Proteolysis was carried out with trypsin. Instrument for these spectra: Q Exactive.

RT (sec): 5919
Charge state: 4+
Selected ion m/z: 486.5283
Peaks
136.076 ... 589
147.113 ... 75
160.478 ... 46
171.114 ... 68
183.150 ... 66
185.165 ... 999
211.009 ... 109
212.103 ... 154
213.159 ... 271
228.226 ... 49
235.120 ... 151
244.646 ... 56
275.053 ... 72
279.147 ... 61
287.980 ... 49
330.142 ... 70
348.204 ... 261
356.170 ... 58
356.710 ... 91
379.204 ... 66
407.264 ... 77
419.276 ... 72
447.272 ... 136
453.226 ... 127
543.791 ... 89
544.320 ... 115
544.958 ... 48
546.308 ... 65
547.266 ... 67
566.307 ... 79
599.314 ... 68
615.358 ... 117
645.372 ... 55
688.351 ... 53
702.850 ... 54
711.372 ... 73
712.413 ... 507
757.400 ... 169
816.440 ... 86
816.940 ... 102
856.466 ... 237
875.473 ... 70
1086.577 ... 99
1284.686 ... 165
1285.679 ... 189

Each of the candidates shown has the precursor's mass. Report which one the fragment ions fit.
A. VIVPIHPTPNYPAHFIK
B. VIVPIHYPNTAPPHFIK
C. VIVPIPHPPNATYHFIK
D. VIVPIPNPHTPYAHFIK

A.

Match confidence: 0.99
Ion assignments: [(136.076, "Imm-Y"), (147.113, "y(1)"), (185.165, "a(2)"), (212.103, "internal PN"), (213.159, "b(2)"), (235.120, "internal HP"), (348.204, "y(6)-NH3++"), (356.170, "internal AHF"), (356.710, "y(6)++"), (407.264, "y(3)"), (447.272, "internal VPIH"), (453.226, "internal PAHF"), (543.791, "y(9)++"), (544.320, "y(4)"), (566.307, "internal PAHFI"), (615.358, "y(5)"), (702.850, "y(12)-NH3++"), (711.372, "y(12)++"), (712.413, "y(6)"), (816.440, "y(14)++"), (816.940, "y(14)++ iso1"), (875.473, "y(7)"), (1086.577, "y(9)"), (1284.686, "y(11)"), (1285.679, "y(11) iso1")]